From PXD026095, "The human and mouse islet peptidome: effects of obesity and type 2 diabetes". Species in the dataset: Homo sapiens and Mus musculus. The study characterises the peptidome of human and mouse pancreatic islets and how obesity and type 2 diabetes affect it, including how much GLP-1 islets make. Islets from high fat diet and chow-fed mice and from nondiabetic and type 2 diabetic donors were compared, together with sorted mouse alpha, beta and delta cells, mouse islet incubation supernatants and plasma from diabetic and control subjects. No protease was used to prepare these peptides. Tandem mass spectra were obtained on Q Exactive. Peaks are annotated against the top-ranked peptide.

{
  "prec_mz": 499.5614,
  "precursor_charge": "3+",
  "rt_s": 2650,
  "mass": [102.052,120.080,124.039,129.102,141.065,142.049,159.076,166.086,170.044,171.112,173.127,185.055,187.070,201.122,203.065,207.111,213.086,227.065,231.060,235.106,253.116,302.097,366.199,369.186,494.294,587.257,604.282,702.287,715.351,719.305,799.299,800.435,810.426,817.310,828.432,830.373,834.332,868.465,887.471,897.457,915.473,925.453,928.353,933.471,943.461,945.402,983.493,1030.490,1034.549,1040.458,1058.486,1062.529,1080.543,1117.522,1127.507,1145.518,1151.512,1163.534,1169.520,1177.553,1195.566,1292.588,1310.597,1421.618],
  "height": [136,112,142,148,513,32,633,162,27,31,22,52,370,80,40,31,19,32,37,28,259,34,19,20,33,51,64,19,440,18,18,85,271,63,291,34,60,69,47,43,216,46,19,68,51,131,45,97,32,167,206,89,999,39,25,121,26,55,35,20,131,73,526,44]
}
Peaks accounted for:
F immonium 120.080
a2 159.076
y1 166.086
int LS-CO 173.127
b2 187.070
int LS 201.122
int DD-CO 203.065
int DP 213.086
int DD 231.060
y2-H2O 235.106
y2 253.116
b3 302.097
y3 366.199
int PDR 369.186
y4 494.294
int PDRSM 587.257
int PDRSMK 715.351
y7 868.465
y8 983.493
y9-H2O 1062.529
y9 1080.543
y10-H2O 1177.553
y10 1195.566
y11-H2O 1292.588
y11 1310.597
y12-H2O 1421.618
Possible sequences:
* GEDDPDRSMKLSF | 0.99
Monoisotopic mass: 1495.6613 Da
Error: +0.7 ppm
Explained intensity: 56%
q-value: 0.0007
Protein match: Chromogranin-A (Chga, P26339)
Taxon: Mus musculus
Residues the ladder does not order: G1-E2, R7-M9